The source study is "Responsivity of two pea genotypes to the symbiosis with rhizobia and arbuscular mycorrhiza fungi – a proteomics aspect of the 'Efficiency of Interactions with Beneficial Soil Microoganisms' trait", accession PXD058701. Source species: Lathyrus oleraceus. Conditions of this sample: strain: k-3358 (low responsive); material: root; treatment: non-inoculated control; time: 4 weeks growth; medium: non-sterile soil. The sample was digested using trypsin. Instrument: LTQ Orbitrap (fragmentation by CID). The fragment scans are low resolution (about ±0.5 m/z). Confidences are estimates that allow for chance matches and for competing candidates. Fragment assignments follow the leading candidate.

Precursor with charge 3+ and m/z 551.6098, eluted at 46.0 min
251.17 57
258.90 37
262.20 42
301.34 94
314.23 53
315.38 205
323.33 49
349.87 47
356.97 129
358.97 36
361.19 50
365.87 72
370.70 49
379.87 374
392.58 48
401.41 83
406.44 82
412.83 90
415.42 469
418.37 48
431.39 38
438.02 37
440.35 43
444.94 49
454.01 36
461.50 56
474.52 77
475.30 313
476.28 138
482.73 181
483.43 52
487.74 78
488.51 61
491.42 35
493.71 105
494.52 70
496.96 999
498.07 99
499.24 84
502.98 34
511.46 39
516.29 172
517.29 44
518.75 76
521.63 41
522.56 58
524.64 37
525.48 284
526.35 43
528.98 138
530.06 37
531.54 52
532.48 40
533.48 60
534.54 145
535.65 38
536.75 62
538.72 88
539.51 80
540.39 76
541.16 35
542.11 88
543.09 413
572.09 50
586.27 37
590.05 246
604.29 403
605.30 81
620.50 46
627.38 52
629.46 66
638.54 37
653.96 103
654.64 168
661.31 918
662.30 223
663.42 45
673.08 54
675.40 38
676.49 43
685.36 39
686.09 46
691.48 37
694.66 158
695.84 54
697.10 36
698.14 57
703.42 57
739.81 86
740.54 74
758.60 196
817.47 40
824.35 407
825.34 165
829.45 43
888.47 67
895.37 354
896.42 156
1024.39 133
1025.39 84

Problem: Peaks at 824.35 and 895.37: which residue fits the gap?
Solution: The gap comes to 71.02. The residue that fits is alanine (A), residue mass 71.04.

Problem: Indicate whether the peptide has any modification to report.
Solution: No, none.

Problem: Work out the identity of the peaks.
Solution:
* 315.38 = b5 2+
* 379.87 = b6 2+
* 406.44 = b7-H2O 2+
* 412.83 = y7 2+ or b11 3+
* 415.42 = b7 2+
* 475.30 = y4
* 493.71 = b13 3+
* 496.96 = b8 2+
* 516.29 = b4
* 517.29 = b4 iso1
* 525.48 = b9 2+
* 586.27 = y5-H2O
* 590.05 = b10 2+
* 604.29 = y5
* 605.30 = y5 iso1
* 629.46 = b5
* 661.31 = y6
* 662.30 = y6 iso1
* 694.66 = y12 2+
* 739.81 = b13 2+
* 758.60 = y13 2+
* 824.35 = y7
* 825.34 = y7 iso1
* 829.45 = b7
* 895.37 = y8
* 896.42 = y8 iso1
* 1024.39 = y9
* 1025.39 = y9 iso1

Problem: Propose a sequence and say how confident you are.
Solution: HKIHIEAYGEGNER
Reliability: confident